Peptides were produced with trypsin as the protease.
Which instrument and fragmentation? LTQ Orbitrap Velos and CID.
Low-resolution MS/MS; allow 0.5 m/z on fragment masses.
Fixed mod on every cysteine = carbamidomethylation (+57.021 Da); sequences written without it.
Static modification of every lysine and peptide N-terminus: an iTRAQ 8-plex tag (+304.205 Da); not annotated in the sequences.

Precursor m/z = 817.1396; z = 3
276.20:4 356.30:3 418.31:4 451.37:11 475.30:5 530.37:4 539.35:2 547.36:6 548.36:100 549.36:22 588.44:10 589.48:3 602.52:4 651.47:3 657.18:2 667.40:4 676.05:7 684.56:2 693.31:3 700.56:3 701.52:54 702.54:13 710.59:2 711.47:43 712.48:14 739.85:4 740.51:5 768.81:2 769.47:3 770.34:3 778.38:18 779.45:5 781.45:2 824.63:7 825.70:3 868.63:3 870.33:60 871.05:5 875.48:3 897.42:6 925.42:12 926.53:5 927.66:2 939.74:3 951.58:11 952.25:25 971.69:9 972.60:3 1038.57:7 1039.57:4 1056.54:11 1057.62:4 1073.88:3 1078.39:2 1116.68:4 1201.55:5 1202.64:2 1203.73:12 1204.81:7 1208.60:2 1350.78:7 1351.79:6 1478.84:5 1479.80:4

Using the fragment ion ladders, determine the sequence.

For the precursor at m/z 817.1396 in charge state 3+, the neutral mass is 2448.397 Da.

For the y series, read from the C-terminus and start from water plus a proton (19.018):
y1 451.37: +432.35 = K(+304.21)
y2 548.36: +96.99 = P
y3 711.47: +163.11 = Y
y4 824.63: +113.16 = L/I
y5 971.69: +147.06 = F
Remaining mass between the last y ion and MH+: 1477.71 = a gap, not read here

b series (read from the N-terminus; start 1.007, a proton):
b1 418.31: +417.30 = L/I with the terminal +304.21
b2 475.30: +56.99 = G
b3 588.44: +113.14 = L/I
b4 701.52: +113.08 = L/I
b ion 1056.54: +355.02 = a gap, not read here
b ion 1203.73: +147.19 = F
b ion 1350.78: +147.05 = F
b ion 1478.84: +128.06 = Q

That gives LGLL[gap 355.02]FFQFLYPK; these steps do not settle the rest. Any L could be I.

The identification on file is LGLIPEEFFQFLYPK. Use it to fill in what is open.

PEE accounts for the 355.02 gap (calc. 355.138).
Calculated mass 2448.392 Da; observed 2448.397 Da.

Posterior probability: 99%
Peaks accounted for: 356.30: y3^2 | 418.31: b1 | 451.37: y1 | 475.30: b2 | 530.37: y2-H2O | 548.36: y2 | 549.36: y2 13C | 588.44: b3 | 589.48: b3 13C | 602.52: b8^2 | 676.05: b9^2 | 701.52: b4 | 702.54: b4 13C | 711.47: y3 | 712.48: y3 13C | 824.63: y4 | 825.70: y4 13C | 870.33: b12^2 | 951.58: b13^2 | 971.69: y5 | 972.60: y5 13C | 1056.54: b7 | 1057.62: b7 13C | 1203.73: b8 | 1204.81: b8 13C | 1350.78: b9 | 1351.79: b9 13C | 1478.84: b10 | 1479.80: b10 13C